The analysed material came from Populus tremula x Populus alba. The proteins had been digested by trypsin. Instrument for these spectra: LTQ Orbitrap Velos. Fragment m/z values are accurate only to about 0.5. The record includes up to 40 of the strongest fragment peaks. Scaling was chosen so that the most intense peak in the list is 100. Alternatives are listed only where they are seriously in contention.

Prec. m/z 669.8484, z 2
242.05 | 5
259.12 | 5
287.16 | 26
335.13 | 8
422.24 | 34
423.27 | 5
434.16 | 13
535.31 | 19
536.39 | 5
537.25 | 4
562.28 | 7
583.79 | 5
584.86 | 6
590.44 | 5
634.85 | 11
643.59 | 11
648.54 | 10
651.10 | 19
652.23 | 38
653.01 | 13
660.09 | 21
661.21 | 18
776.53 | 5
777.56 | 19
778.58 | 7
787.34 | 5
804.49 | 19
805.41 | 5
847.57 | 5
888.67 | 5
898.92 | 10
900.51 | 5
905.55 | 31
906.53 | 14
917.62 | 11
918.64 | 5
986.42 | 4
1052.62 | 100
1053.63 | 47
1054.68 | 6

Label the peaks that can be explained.
335.13 y(3) +STK, 422.24 y(4) +S, 535.31 y(5) +I, 648.54 y(6) +I, 777.56 y(7) +E, 905.55 y(8) +Q, 1052.62 y(9) +F, 287.16 b(2) +[Carbamidomethyl]-TQ, 434.16 b(3) +F, 562.28 b(4) +Q, 804.49 b(6) +EI, 917.62 b(7) +I, 787.34 b(6)-NH3, 900.51 b(7)-NH3, 986.42 b(8)-H2O, 776.53 a(6), 423.27 y(4) isotope, 536.39 y(5) isotope, 778.58 y(7) isotope, 805.41 b(6) isotope, 906.53 y(8) isotope, 918.64 b(7) isotope, 1053.63 y(9) isotope

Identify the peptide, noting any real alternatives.
[Carbamidomethyl]-TQFQEIISSTK (0.85)

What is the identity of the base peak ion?
For m/z 1052.62, the assignment is y(9): the last 9 residues (FQEIISSTK), charge 1+.

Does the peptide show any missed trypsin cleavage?
Zero.

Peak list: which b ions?
b2, b3, b4, b6 and b7.